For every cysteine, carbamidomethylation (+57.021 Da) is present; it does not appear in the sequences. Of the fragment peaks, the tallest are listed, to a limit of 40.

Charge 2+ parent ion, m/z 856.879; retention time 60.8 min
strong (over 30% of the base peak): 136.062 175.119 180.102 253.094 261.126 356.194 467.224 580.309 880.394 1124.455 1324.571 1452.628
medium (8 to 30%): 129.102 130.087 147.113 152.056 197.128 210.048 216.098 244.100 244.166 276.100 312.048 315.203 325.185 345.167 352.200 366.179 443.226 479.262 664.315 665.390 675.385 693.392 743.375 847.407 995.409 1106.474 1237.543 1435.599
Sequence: LM[Oxidation]QSLEDSEQTMER
Confidence in the match: 99%
Monoisotopic mass: 1711.7393 Da
Share of listed intensity explained: 40%
Backbone bonds with an ion: 8 of 13
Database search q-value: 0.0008
Source protein: Myosin-2 (myo-2, P12845)
Species: Caenorhabditis elegans
Assignments: [(175.12, "y1"), (197.13, "b2-CH4SO"), (261.13, "b2"), (325.19, "b3-CH4SO"), (664.32, "y5"), (880.39, "y7"), (995.41, "y8"), (1124.46, "y9"), (1237.54, "y10"), (1324.57, "y11"), (1435.60, "y12-NH3"), (1452.63, "y12")]

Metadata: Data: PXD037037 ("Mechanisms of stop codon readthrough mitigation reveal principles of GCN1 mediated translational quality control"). Species listed for the study: Caenorhabditis elegans and Homo sapiens. Digestion protease: trypsin. Which instrument and fragmentation? Q Exactive HF and HCD.